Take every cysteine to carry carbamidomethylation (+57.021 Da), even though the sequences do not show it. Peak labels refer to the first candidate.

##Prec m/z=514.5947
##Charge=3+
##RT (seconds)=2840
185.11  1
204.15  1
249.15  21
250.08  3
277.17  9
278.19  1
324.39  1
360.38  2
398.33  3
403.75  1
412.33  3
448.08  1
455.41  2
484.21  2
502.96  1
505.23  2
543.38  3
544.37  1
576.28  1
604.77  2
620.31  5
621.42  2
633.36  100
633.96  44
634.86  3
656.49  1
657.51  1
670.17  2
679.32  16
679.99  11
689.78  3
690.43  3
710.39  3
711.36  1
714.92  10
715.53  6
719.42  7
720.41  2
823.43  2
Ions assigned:
b2+ +YI	277.17
a2+	249.15
b6+ or y12++	633.36
Ranking:
* YIGGLEFDAKDEGK [99%]
Mods: none; Backbone bonds with an ion: 1 of 13; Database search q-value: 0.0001; Precursor neutral mass: 1540.762 Da; Stretches of unproven order: Y1-I2, G3-K14

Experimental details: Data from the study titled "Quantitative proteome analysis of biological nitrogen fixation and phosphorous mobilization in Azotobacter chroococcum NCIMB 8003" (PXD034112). The sample: organism: Azotobacter chroococcum; strain: NCIMB 8003; material: cells. The proteins underwent trypsin digestion. MS2 spectra: CID, acquired on Orbitrap Fusion. The fragment scans are low resolution (about ±0.5 m/z).